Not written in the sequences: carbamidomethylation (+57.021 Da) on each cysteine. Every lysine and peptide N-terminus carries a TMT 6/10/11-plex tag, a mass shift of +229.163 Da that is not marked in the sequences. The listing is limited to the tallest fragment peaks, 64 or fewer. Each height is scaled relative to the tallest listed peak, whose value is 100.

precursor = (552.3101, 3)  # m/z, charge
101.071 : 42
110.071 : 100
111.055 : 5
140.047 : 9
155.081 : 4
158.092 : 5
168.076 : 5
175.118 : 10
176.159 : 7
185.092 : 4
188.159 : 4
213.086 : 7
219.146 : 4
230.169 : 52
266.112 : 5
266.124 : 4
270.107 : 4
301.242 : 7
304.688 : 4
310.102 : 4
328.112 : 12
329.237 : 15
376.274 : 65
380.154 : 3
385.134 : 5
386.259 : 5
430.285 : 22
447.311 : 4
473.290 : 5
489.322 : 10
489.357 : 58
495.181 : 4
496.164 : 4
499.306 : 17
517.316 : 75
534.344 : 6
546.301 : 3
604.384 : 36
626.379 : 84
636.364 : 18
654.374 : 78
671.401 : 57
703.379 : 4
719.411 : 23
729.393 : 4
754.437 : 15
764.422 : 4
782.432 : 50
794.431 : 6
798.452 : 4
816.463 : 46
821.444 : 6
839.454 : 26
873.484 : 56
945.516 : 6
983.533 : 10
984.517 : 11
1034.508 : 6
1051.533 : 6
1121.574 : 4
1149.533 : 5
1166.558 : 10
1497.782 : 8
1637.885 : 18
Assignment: VTSHQGPDDLK (prob. 0.99)
Elemental formula: C66[13C]8H121N17[15N]2O23; Monoisotopic mass: 1653.9092 Da; Precursor error: -0.4 ppm; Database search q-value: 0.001; Order not shown by the fragments: none
Ions assigned: 376.27: y1 +K, 489.36: y2 +L, 604.38: y3 +D, 719.41: y4 +D, 816.46: y5 +P, 873.48: y6 +G, 329.24: b1 +V, 430.29: b2 +T, 517.32: b3 +S, 654.37: b4 +H, 782.43: b5 +Q, 839.45: b6 +G, 1051.53: b8 +PD, 1166.56: b9 +D, 798.45: y5-H2O, 983.53: y7-H2O, 984.52: y7-NH3, 1121.57: y8-NH3, 499.31: b3-H2O, 636.36: b4-H2O, 764.42: b5-H2O, 821.44: b6-H2O, 1034.51: b8-NH3, 1149.53: b9-NH3, 301.24: a1, 489.32: a3, 626.38: a4, 754.44: a5, 546.30: precursor-H2O^3+, 155.08: internal GP, 185.09: internal PD-CO, 213.09: internal PD, 266.12: internal HQ, 270.11: internal GPD, 328.11: internal PDD, 385.13: internal GPDD, 101.07: immonium Q, 110.07: immonium H, 230.17: whole tag

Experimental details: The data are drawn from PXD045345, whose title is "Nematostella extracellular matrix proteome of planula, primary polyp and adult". Origin (species): Nematostella vectensis. Sample details: material: decellularized mesoglea (extracellular matrix). Peptides were produced with trypsin as the protease. The mass spectrometer was Q Exactive.